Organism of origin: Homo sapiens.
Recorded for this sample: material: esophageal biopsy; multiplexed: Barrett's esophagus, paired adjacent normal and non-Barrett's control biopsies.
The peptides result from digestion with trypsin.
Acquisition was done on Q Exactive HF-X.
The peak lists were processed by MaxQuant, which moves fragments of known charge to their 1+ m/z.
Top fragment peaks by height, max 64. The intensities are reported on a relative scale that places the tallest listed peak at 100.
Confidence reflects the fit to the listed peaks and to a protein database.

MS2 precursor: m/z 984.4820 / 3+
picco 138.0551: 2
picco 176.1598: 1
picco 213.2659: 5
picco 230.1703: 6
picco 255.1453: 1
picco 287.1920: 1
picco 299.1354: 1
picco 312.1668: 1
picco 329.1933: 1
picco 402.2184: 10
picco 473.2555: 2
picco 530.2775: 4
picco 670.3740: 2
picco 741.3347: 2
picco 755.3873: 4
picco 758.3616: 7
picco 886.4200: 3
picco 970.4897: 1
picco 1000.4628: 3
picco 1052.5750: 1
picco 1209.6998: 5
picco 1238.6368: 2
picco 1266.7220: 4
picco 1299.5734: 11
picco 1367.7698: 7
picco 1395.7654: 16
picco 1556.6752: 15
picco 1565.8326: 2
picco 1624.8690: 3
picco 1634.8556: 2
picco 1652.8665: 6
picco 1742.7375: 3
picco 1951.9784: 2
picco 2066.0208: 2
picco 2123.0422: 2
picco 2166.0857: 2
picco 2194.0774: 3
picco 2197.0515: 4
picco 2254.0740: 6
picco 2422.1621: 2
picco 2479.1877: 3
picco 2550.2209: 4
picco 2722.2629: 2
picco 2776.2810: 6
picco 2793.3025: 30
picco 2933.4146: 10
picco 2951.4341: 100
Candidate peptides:
1. [TMT6plex]-GDAGPAGPK[TMT6plex]GEP[Oxidation]GSP[Oxidation]GENGAP[Oxidation]GQMGPR, probability 70%
2. something unlisted, probability 30%
Explained peaks: 2951.43 [precursor], 1395.77 [b11], 1556.68 [y16], 1299.57 [y13], 402.22 [b2], 758.36 [y7], 1367.77 [a11], 2254.07 [y21], 230.17 [tag ion], 1652.87 [b14], 1209.70 [b9], 2550.22 [y25], 755.39 [b7], 1266.72 [b10], 530.28 [b4], 2197.05 [y20], 2479.19 [y24], 1000.46 [y10], 1742.74 [y18], 2194.08 [b20], 1624.87 [a14], 886.42 [y9], 473.26 [b3], 2123.04 [b19], 1565.83 [b13], 2422.16 [y23], 2166.09 [a20], 1951.98 [b17], 2066.02 [b18], 1634.86 [b14-H2O], 741.33 [y7-NH3], 299.14 [P[Oxidation]GQ internal], 329.19 [y3], 312.17 [y3-NH3], 255.15 [y2-NH3], 287.19 [b1]